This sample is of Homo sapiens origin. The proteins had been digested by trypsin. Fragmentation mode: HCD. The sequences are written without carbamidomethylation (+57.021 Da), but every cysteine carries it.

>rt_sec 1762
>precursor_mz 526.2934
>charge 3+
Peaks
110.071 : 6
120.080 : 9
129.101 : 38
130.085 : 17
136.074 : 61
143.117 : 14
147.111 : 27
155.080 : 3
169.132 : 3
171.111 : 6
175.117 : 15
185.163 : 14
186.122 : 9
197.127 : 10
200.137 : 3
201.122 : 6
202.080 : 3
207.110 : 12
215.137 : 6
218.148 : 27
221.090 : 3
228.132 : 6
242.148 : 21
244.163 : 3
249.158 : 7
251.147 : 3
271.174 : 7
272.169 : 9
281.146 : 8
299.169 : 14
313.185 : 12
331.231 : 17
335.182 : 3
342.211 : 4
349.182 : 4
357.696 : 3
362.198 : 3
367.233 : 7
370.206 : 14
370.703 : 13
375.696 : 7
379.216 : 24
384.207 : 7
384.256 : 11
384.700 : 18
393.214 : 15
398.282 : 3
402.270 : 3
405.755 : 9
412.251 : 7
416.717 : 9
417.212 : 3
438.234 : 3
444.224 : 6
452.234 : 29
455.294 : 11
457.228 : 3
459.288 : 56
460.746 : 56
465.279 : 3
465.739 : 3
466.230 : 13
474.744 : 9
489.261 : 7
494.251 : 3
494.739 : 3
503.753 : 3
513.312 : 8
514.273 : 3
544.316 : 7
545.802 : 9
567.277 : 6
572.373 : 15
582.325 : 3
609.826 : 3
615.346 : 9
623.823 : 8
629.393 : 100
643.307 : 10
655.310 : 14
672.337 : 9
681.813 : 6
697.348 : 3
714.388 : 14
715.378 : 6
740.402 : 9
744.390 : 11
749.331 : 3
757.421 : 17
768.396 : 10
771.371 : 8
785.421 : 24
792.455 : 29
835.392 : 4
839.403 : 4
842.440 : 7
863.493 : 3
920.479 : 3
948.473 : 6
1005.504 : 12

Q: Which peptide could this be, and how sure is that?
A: LKRN(deam)SNAYGIGALAK
Certainty: 95%
Runners-up: none close

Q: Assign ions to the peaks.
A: 147.111 (y1+ +K); 218.148 (y2+ +A); 331.231 (y3+ +L); 402.270 (y4+ +A); 459.288 (y5+ +G); 572.373 (y6+ +I); 629.393 (y7+ +G); 792.455 (y8+ +Y); 863.493 (y9+ +A); 398.282 (b3+ +LKR); 513.312 (b4+ +N(deam)); 714.388 (b6+ +SN); 357.696 (b6++); 785.421 (b7+ +A); 393.214 (b7++); 948.473 (b8+ +Y); 474.744 (b8++); 1005.504 (b9+ +G); 623.823 (b12++ +IGA); 129.101 (y1-H2O+); 130.085 (y1-NH3+); 200.137 (y2-H2O+); 201.122 (y2-NH3+); 384.256 (y4-H2O+); 582.325 (b5-H2O+); 349.182 (b6-NH3++); 768.396 (b7-NH3+); 384.207 (b7-H2O++); 384.700 (b7-NH3++); 465.739 (b8-H2O++); 466.230 (b8-NH3++); 494.251 (b9-H2O++); 494.739 (b9-NH3++); 757.421 (a7+); 143.117 (int GI-CO); 171.111 (int GI); 202.080 (int SN); 221.090 (int YG); 228.132 (int GIG); 242.148 (int IGA); 299.169 (int GIGA); 313.185 (int GALA); 136.074 (imm(Y))

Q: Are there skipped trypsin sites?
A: The chain stayed uncut after K2 and R3, which makes 2.